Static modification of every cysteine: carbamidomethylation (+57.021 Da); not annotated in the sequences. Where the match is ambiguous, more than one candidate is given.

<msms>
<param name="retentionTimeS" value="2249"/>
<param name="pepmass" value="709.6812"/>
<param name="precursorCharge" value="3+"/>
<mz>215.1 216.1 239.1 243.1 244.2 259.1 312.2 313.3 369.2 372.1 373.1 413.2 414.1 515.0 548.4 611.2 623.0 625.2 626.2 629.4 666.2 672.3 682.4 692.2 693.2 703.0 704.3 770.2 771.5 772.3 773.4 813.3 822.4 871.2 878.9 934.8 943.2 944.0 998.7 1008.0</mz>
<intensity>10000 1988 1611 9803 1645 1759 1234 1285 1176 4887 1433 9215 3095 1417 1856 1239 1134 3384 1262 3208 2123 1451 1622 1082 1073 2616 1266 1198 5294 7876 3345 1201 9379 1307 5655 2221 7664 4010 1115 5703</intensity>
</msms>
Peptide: LEELTHFVRDDFPDTHR
P(correct): 99%
Mods: none; Calculated monoisotopic mass: 2126.0181 Da; Bond coverage: 11 of 16; Source protein: N-acetyl-S-alkylcysteine monooxygenase (cmoO, O34846); Organism: Bacillus subtilis
Peak identities: 215.1 [a_2], 243.1 [b_2], 312.2 [y_2], 313.3 [y_5^2], 372.1 [b_3], 373.1 [b_3 M+1], 413.2 [y_3], 414.1 [y_3 M+1], 548.4 [y_13^3], 625.2 [y_5], 626.2 [y_5 M+1], 629.4 [y_10^2], 672.3 [y_16^3], 703.0 [y_11^2], 771.5 [y_12^2], 772.3 [y_6], 773.4 [y_6 M+1], 822.4 [y_13^2], 943.2 [y_15^2]

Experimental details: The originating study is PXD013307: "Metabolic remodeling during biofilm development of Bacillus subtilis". Organism of origin: Bacillus subtilis subsp. subtilis NCIB 3610 = ATCC 6051 = DSM 10. Sample details: strain: NCIB 3610; material: pellicle biofilm cells; time: 32 h. Proteins were subjected to digestion with trypsin. These are HCD spectra. Low-resolution MS/MS; allow 0.5 m/z on fragment masses.